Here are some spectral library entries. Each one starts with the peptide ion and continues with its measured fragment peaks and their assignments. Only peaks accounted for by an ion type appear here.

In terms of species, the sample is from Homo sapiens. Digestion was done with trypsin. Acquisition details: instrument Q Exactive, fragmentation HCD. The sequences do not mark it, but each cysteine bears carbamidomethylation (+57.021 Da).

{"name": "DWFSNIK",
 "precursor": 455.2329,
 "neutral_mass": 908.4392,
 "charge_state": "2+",
 "mass_to_charge": [84.0815,86.0974,87.0563,88.0404,120.0820,129.1038,130.0878,147.1150,159.0952,260.2001,274.1222,302.1172,349.1549,374.2444,608.3453],
 "int": [157,999,48,76,202,228,78,209,87,188,219,35,59,24,198],
 "label": ["K-NH3 immonium","L/I immonium","N immonium","a1+","F immonium","y1-H2O+","y1-NH3+","y1+","W immonium","y2+","a2+","b2+","int. FSN","y3+","y5+"]}
Assignment confidence: almost certain